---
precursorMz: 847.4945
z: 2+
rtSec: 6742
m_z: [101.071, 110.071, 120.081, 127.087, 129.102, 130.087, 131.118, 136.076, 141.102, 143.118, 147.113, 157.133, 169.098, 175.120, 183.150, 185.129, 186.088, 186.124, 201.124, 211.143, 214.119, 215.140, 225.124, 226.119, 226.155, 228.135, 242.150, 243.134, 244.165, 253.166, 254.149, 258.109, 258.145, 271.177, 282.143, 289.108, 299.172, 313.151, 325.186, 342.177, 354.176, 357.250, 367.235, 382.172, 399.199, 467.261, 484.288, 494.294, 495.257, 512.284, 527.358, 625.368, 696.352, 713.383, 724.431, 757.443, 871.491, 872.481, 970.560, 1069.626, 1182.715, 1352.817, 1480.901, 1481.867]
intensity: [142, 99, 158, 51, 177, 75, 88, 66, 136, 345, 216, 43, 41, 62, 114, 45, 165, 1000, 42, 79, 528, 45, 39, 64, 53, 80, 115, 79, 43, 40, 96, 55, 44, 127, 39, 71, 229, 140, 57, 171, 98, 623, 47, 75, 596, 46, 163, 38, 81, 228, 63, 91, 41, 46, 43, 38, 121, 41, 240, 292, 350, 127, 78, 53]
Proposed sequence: (cam)-GVQGIIVVNTEGIPIK - 70%
Precursor neutral mass: 1692.974 Da
Peak assignments: 101.071 = immonium Q; 129.102 = y1-H2O; 130.087 = y1-NH3; 147.113 = y1; 183.150 = int IP-CO; 186.088 = int QG; 186.124 = a2; 211.143 = int IP; 214.119 = b2; 228.135 = int VQ; 299.172 = int QGI; 342.177 = b3; 357.250 = y3; 382.172 = b4-NH3; 399.199 = b4; 484.288 = a5; 495.257 = b5-NH3; 512.284 = b5; 527.358 = y5; 625.368 = b6; 724.431 = b7; 757.443 = y7; 871.491 = y8; 970.560 = y9; 1069.626 = y10; 1182.715 = y11; 1352.817 = y13

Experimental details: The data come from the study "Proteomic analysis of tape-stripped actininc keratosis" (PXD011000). Sample source (organism): Homo sapiens. The sample: material: skin stratum corneum (tape strip); clinical group: actinic keratosis lesion. Digestion enzyme: trypsin. Acquired on Q Exactive with HCD.